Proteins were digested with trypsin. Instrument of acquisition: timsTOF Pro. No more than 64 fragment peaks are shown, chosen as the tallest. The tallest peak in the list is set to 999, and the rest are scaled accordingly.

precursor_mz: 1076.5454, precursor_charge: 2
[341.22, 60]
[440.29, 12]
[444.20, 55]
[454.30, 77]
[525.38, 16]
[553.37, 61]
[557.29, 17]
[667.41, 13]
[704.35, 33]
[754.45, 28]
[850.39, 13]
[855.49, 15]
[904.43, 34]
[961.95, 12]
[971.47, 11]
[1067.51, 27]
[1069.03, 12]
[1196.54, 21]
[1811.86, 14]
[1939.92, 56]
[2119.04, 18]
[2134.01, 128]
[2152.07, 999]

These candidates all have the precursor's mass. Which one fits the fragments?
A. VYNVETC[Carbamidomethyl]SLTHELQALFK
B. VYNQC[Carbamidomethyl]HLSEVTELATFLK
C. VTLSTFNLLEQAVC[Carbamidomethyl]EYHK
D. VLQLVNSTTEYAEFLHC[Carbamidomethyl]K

Pick D, VLQLVNSTTEYAEFLHC[Carbamidomethyl]K. Totals of matched b and y ions: 0 for A, 0 for B, 0 for C and 14 for D.

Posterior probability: 99%
Assigned peaks:
341.22	b3+
444.20	y3+
454.30	b4+
525.38	a5+
553.37	b5+
557.29	y4+
667.41	b6+
704.35	y5+
754.45	b7+
855.49	b8+
904.43	y7+
961.95	y16-NH3++
1067.51	y8+
1196.54	y9+
1811.86	y15+
1939.92	y16+
2152.07	precursor+